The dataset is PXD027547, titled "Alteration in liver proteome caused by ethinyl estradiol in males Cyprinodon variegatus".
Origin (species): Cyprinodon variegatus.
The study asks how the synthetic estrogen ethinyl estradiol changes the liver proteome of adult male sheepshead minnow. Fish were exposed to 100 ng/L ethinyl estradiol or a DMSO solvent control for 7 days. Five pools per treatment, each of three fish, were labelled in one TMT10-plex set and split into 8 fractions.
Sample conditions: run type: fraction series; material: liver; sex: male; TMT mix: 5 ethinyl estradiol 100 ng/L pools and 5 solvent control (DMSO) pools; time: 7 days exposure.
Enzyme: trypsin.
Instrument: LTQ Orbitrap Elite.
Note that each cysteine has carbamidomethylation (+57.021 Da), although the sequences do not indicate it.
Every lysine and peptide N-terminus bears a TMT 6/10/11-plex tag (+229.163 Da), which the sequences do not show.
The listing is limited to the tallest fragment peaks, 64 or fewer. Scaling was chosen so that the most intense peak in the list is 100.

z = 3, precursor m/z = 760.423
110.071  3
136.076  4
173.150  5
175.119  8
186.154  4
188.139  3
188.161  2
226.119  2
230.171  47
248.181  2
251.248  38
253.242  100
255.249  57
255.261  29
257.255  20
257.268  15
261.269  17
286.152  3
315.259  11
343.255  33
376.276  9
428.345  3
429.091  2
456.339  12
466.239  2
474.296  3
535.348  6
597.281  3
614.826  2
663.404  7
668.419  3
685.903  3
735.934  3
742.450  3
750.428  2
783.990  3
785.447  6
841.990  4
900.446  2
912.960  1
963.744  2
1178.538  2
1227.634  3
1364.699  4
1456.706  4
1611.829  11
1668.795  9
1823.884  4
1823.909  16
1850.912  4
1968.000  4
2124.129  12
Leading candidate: LIPDSKEEQALMYQR
Certainty: 99%
Molecular formula: C95[13C]8H169N23[15N]2O30S; Share of listed intensity explained: 31%; Cleavages seen: 8 of 14; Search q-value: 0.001; Protein: Glutathione S-transferase rho (A0A3Q2D2X7); Taxon: Cyprinodon variegatus; Precursor neutral mass: 2278.247 Da
Ions assigned: 175.119 [y1 +R], 466.239 [y3 +YQ], 597.281 [y4 +M], 1611.829 [y11], 1823.909 [y13 +PD], 343.255 [b1 +L], 456.339 [b2 +I], 668.419 [b4 +PD], 685.903 [b8++], 785.447 [b10++ +QA], 841.990 [b11++ +L], 286.152 [y2-NH3], 315.259 [a1], 428.345 [a2], 136.076 [imm Y], 230.171 [whole tag]